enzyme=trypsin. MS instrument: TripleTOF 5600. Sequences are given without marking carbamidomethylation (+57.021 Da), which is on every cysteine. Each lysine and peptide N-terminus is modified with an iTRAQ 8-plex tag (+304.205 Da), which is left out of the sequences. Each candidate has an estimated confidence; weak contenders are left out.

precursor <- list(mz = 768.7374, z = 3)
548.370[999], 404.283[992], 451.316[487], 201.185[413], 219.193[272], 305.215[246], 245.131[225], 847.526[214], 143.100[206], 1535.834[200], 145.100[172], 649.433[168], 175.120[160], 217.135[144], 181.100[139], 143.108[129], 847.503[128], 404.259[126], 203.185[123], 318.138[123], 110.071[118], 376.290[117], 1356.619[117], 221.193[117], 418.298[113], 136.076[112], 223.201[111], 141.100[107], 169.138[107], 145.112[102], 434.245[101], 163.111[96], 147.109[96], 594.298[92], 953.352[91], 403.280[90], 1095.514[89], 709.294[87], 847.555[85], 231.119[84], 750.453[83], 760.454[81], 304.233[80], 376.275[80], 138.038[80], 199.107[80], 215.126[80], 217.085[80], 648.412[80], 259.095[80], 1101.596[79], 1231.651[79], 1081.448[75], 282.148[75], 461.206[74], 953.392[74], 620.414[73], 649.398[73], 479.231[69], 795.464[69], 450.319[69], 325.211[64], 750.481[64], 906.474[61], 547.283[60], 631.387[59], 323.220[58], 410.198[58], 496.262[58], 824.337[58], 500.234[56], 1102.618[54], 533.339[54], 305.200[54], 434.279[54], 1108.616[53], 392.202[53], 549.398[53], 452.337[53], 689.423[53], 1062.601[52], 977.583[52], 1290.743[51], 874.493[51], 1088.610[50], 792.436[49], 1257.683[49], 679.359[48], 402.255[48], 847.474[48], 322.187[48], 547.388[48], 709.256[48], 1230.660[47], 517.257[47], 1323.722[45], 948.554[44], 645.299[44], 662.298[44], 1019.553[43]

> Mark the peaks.
451.316 -> y1, 548.370 -> y2, 325.211 -> y3^2, 750.453 -> y4, 847.526 -> y5, 948.554 -> y6, 404.283 -> b1, 648.412 -> b3, 795.464 -> b4, 1356.619 -> b9, 376.290 -> a1, 620.414 -> a3

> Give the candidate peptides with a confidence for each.
VPFFSDDEDTPTTPK
Chance of being right: 99%

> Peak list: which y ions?
y1, y2, y3, y4, y5 and y6.

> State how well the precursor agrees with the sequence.
By calculation the m/z is 768.7334, which means an error of +5.2 ppm.

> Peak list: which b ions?
b1, b3, b4 and b9.

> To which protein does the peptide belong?
Nucleoporin autopeptidase (Ahy_B05g075683, A0A444Z1T3), residues 855 to 869; the same sequence is also encoded elsewhere (other genes: 1).